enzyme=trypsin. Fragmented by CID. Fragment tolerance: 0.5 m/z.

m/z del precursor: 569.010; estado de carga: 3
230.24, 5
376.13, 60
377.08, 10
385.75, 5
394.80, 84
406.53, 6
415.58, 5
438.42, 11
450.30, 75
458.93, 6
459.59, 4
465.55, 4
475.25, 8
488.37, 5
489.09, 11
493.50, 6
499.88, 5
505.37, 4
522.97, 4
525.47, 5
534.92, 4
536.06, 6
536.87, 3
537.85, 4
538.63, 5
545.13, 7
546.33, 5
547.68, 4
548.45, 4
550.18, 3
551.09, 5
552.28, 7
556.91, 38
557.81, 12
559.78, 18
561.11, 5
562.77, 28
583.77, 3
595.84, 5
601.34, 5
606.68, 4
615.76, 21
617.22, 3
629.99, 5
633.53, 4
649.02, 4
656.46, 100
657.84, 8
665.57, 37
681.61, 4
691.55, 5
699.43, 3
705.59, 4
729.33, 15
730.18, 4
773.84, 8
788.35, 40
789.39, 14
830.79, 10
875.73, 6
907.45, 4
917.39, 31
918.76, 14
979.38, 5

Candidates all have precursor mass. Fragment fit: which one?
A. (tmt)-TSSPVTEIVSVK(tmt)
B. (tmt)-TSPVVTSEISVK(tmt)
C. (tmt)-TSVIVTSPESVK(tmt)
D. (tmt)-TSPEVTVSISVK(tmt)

Option C.

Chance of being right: 0.99
Assigned peaks:
y1 +K(tmt) 376.13
y2 +V 475.25
y5 +PES 788.35
y5^2 394.80
y6^2 +S 438.42
b5 729.33
b7 +TS 917.39
b10^2 +PES 615.76
b11^2 +V 665.57
b7-H2O^2 450.30
b11-H2O^2 656.46
y7^2 or a3 489.09
y1+i 377.08
b5+i 730.18
y5+i 789.39